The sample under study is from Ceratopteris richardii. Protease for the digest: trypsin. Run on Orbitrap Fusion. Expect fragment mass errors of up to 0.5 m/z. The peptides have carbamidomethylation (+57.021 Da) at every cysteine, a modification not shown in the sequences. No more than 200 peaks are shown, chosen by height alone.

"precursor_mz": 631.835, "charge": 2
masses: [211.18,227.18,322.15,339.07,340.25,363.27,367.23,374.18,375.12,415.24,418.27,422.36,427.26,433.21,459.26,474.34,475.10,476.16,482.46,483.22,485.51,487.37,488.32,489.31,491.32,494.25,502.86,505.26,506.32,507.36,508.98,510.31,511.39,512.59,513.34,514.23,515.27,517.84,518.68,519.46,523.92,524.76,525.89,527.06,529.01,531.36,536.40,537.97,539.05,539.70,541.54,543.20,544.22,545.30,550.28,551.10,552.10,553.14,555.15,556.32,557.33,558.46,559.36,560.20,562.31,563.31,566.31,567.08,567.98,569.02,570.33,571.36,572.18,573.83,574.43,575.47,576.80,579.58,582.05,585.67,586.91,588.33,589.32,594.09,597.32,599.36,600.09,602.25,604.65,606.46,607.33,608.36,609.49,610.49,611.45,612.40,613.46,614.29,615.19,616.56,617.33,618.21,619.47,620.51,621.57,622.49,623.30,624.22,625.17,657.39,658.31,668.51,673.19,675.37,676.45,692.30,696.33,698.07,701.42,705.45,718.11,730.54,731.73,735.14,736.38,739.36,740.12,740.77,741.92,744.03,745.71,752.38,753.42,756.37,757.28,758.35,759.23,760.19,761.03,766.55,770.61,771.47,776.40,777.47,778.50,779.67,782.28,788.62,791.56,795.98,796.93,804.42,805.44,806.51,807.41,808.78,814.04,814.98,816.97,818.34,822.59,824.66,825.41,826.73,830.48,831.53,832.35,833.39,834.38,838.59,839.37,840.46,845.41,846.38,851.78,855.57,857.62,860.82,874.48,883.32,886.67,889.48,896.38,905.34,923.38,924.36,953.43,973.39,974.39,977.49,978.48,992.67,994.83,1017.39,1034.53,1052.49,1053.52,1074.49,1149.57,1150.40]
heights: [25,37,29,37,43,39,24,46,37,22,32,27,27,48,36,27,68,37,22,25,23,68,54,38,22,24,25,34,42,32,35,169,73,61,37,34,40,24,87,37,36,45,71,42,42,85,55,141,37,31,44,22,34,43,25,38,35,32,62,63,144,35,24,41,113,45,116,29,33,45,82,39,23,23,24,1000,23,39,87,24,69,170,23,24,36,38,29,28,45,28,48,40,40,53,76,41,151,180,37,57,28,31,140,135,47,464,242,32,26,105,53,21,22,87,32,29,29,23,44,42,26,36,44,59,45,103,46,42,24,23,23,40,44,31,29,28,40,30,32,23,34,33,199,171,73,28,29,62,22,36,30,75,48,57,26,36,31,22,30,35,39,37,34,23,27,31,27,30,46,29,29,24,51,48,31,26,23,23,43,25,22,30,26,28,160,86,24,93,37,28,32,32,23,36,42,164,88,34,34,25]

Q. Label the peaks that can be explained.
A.
211.18  b2+
322.15  b3-H2O+
340.25  b3+
433.21  y4+
459.26  a4+
562.31  y5+
563.31  y5+ iso1
566.31  y10-H2O++
570.33  b5-H2O+
571.36  b5-H2O+ iso1
575.47  y10++
588.33  b5+
589.32  b5+ iso1
622.49  parent-H2O++
657.39  y6-H2O+
675.37  y6+
676.45  y6+ iso1
701.42  b6+
776.40  y7+
830.48  b7+
923.38  y8+
924.36  y8+ iso1
1052.49  y9+
1053.52  y9+ iso1
1149.57  y10+
1150.40  y10+ iso1

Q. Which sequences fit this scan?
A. LPEFTLEQSAK
Estimated confidence: very strong

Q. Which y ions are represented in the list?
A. y4, y5, y6, y7, y8, y9 and y10.

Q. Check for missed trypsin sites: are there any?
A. No missed sites.

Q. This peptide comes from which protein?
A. Beta-glucosidase (KP509_24G003600, A0A8T2RU61), residues 351 to 361.

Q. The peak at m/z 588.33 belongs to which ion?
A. The annotation at m/z 588.33 is b5+, which stands for the first 5 residues (LPEFT), charge 1+.